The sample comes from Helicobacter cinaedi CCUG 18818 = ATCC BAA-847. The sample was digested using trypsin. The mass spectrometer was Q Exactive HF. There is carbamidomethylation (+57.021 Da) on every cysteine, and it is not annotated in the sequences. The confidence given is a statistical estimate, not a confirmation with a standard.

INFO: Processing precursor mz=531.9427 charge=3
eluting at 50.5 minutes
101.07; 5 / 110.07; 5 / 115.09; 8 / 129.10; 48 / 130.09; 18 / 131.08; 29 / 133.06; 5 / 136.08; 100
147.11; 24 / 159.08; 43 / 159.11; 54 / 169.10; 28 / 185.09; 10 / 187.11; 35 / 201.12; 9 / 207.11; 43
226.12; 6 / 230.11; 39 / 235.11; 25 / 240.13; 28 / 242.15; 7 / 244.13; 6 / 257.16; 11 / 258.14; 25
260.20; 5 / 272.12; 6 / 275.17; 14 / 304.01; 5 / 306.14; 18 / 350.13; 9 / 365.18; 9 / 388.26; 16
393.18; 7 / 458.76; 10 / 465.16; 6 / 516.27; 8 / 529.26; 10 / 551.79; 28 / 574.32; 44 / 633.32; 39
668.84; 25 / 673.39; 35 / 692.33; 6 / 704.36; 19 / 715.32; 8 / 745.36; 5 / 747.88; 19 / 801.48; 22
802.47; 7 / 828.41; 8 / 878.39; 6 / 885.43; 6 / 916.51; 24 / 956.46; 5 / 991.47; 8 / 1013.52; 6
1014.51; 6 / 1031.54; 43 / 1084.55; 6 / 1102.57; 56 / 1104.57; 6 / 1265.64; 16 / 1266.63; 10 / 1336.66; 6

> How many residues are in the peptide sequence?
The peptide has 15 residues.

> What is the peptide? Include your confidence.
VSAAYADDKVGELQK
Conf.: confident

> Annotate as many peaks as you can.
immonium Q	101.07
y1-H2O	129.10
y1-NH3	130.09
internal SA-CO	131.08
immonium Y	136.08
y1	147.11
internal SA	159.08
a2	159.11
b2-H2O	169.10
b2	187.11
internal AY-CO	207.11
internal SAA	230.11
internal AY	235.11
b3-H2O	240.13
internal LQ	242.15
internal DK	244.13
y2-H2O	257.16
b3	258.14
y2	275.17
internal AAY	306.14
internal YAD	350.13
y3	388.26
internal SAAY	393.18
y8²⁺	458.76
internal YADD	465.16
y9²⁺	516.27
y10²⁺	551.79
y5	574.32
y11²⁺	633.32
y12²⁺	668.84
y6	673.39
y13²⁺	704.36
y14²⁺	747.88
y7	801.48
y8	916.51
y9-H2O	1013.52
y9-NH3	1014.51
y9	1031.54
y10-H2O	1084.55
y10	1102.57
y11	1265.64
y12	1336.66

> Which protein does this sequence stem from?
Ferritin-like protein (napA, A0AAI8MLH8), residues 121 to 135.

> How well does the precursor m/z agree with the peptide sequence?
The calculated m/z comes out at 531.9421, for an error of +1.0 ppm.

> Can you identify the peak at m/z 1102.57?
The identity of the m/z 1102.57 peak is y10: the last 10 residues (ADDKVGELQK), charge 1+.